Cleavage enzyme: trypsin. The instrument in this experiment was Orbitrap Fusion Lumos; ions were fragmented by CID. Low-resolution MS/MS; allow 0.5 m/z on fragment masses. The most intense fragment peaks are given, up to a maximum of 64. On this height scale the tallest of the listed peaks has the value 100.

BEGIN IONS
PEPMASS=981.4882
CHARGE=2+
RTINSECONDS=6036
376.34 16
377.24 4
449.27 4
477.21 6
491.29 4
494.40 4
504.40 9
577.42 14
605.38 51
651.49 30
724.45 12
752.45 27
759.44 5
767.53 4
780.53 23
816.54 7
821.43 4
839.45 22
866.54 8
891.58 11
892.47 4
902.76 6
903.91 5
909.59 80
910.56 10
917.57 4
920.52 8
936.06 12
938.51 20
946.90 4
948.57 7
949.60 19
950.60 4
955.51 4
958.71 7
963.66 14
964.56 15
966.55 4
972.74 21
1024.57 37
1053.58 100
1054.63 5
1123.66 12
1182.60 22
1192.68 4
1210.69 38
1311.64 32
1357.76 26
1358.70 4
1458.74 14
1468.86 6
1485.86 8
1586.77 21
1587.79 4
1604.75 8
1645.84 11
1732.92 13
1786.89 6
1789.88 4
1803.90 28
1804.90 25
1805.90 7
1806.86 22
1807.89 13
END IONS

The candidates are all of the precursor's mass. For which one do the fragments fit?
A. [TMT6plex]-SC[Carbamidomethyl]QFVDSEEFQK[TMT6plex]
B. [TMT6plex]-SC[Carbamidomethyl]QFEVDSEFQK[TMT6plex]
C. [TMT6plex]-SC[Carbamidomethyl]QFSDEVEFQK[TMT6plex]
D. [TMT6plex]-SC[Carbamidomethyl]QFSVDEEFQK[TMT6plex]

Candidate D, [TMT6plex]-SC[Carbamidomethyl]QFSVDEEFQK[TMT6plex].

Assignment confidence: near certain
Identified fragments: 376.34 (y(1)), 377.24 (y(1) isotope), 449.27 (a(2)), 477.21 (b(2)), 504.40 (y(2)), 577.42 (a(3)), 605.38 (b(3)), 651.49 (y(3)), 724.45 (a(4)), 752.45 (b(4)), 780.53 (y(4)), 821.43 (b(5)-H2O), 839.45 (b(5)), 891.58 (y(5)-H2O), 909.59 (y(5)), 910.56 (y(5) isotope), 920.52 (b(6)-H2O), 938.51 (b(6)), 972.74 (prec-H2O++), 1024.57 (y(6)), 1053.58 (b(7)), 1054.63 (b(7) isotope), 1123.66 (y(7)), 1182.60 (b(8)), 1192.68 (y(8)-H2O), 1210.69 (y(8)), 1311.64 (b(9)), 1357.76 (y(9)), 1358.70 (y(9) isotope), 1458.74 (b(10)), 1468.86 (y(10)-NH3), 1485.86 (y(10)), 1586.77 (b(11)), 1587.79 (b(11) isotope), 1645.84 (y(11))